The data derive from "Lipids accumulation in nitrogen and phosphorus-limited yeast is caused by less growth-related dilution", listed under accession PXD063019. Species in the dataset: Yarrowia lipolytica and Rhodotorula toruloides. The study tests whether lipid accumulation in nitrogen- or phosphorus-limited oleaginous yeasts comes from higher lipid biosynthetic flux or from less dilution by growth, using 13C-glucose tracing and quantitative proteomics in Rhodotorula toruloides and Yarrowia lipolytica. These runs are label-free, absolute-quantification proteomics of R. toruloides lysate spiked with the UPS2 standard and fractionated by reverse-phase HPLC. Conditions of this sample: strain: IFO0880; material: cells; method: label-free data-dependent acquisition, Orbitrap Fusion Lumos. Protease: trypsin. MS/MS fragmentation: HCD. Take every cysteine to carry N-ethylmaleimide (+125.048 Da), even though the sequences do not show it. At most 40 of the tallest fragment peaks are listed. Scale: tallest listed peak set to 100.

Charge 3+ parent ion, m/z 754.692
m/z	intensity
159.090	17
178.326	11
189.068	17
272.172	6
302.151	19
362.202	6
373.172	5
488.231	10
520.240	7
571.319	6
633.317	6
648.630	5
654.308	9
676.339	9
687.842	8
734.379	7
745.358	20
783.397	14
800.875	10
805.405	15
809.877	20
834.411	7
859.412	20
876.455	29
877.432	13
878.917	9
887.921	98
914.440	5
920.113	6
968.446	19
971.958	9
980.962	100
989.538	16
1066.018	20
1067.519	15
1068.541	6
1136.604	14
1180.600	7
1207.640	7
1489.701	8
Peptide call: MGIWGVEN[Deamidated]GHLVYEWGASQK (high)
Modified residues: deamidation on N8 | Bond coverage: 13 of 19 | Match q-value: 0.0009 | Neutral mass: 2261.054 Da | Residues the ladder does not order: G9-H10, Y13-E14, W15-A17, S18-K20
Annotated peaks: [(980.96, "y17++"), (887.92, "y16++"), (809.88, "y14++"), (745.36, "y13++"), (1066.02, "y19++"), (859.41, "y15++"), (968.45, "y8"), (302.15, "b3"), (189.07, "b2"), (159.09, "imm. W"), (1067.52, "y9"), (800.88, "y14-H2O++"), (488.23, "b4"), (971.96, "y17-H2O++"), (654.31, "y17+++"), (878.92, "y16-H2O++"), (676.34, "y6"), (1489.70, "y13"), (687.84, "y12++"), (1180.60, "y10"), (362.20, "y3")]